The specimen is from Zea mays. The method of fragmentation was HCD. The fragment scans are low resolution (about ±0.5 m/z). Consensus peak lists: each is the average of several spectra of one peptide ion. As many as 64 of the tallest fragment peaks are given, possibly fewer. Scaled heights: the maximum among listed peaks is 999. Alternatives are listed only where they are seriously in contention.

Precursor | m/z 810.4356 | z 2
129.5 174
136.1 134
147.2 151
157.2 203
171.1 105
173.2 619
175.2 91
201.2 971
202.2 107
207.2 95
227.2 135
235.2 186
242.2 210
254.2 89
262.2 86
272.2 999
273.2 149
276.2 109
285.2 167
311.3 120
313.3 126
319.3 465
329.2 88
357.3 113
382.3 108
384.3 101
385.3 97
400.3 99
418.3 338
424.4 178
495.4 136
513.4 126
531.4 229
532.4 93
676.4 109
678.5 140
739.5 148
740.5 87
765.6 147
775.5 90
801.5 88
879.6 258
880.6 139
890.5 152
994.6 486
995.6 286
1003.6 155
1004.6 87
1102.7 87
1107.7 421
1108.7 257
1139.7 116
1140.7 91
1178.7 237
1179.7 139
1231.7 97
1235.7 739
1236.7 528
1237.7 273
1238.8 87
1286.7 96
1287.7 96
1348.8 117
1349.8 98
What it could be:
* SLALGALDNSFLVGDK 99%
Modified residues: none
Calculated monoisotopic mass: 1618.8566 Da
Bond coverage: 14 of 15
Fragment ions: 272.2 -> b3+ | 201.2 -> b2+ | 1235.7 -> y12+ | 173.2 -> a2+ | 1236.7 -> y12+ 13C | 994.6 -> y9+ | 319.3 -> y3+ | 1107.7 -> y10+ | 418.3 -> y4+ | 995.6 -> y9+ 13C | 879.6 -> y8+ | 1108.7 -> y10+ 13C | 1178.7 -> y11+ | 531.4 -> y5+ | 424.4 -> b5-H2O+ | 147.2 -> y1+ | 765.6 -> y7+ | 678.5 -> y6+ | 880.6 -> y8+ 13C | 1179.7 -> y11+ 13C | 495.4 -> b6-H2O+ | 513.4 -> b6+ | 1348.8 -> y13+ | 357.3 -> a4+ | 400.3 -> y4-H2O+ | 1349.8 -> y13+ 13C | 385.3 -> b4+ | 532.4 -> y5+ 13C | 254.2 -> b3-H2O+ | 801.5 -> prec-H2O++ | 262.2 -> y2+